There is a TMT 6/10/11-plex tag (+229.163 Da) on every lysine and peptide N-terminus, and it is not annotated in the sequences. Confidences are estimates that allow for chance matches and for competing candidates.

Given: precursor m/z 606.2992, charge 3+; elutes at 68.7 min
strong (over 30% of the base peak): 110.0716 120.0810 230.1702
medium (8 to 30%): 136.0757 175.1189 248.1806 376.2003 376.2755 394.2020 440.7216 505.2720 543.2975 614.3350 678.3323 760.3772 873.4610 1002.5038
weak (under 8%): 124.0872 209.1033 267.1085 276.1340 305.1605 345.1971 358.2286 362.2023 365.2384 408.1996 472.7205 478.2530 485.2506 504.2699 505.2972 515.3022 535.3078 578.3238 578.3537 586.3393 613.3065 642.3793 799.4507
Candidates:
  TM[Oxidation]EAHELFQYFR (0.99)
Formula: C80[13C]4H122N19[15N]O23S; Mass error: -3.3 ppm; Cleavages seen: 8 of 11; Protein match: Long-chain-fatty-acid--CoA ligase (ACSL1, A0A9L0S9A9); Taxon: Equus caballus; Order not fixed by the main ion series: T1-M2, E3-A4, Y10-F11
Identified fragments:
110.0716 → Imm-H
120.0810 → Imm-F
136.0757 → Imm-Y
175.1189 → y(1)
209.1033 → internal AH
230.1702 → intact tag
267.1085 → internal HE
276.1340 → internal FQ
305.1605 → y(2)-NH3
408.1996 → b(5)^2
472.7205 → b(6)^2
478.2530 → b(2)
485.2506 → y(3)
543.2975 → b(3)-CH4SO
613.3065 → y(4)
614.3350 → b(4)-CH4SO
678.3323 → b(4)
760.3772 → y(5)
873.4610 → y(6)
1002.5038 → y(7)

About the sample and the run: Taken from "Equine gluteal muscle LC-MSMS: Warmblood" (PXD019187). The sample was taken from Equus caballus. The sample: strain: Warmblood; material: gluteus medius muscle; mixed groups: myofibrillar myopathy and control horses in one TMT10 set; extract: RIPA buffer protein extract, tryptic peptides. Digestion of the proteins employed trypsin. Acquisition was done on Q Exactive HF.